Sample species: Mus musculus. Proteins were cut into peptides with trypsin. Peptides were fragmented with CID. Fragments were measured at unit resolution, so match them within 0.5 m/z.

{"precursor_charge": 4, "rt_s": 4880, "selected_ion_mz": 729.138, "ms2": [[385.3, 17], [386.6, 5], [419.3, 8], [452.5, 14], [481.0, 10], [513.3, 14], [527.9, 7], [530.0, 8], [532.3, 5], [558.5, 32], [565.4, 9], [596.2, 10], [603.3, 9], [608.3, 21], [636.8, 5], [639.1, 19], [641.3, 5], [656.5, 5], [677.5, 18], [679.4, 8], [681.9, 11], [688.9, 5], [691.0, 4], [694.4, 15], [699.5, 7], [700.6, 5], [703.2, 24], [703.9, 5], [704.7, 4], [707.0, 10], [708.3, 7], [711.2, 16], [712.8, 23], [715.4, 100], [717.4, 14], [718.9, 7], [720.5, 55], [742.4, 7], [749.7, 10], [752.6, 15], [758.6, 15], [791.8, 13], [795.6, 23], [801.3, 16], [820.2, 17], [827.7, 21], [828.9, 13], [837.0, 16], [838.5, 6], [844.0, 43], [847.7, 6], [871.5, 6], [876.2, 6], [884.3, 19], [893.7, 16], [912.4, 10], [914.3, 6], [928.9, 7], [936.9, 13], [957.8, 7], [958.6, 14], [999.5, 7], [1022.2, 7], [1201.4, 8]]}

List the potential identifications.
[TMT6plex]-SLAGQDQEEQK[TMT6plex]LEQETQQPLR, confident, 99%

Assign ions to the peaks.
558.5 is b4 | 385.3 is y3 | 893.7 is b12++ | 837.0 is b11++ | 801.3 is b6 | 513.3 is y4 | 912.4 is b7-NH3 | 1201.4 is b17++ | 1022.2 is b14++ | 742.4 is y6 | 999.5 is y8 | 928.9 is y13++ | 871.5 is y7 | 641.3 is y5

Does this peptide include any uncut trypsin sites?
1 left uncut: after K11.

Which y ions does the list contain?
y3, y4, y5, y6, y7, y8 and y13.

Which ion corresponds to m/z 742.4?
The peak at m/z 742.4 is y6: the last 6 residues (TQQPLR), charge 1+.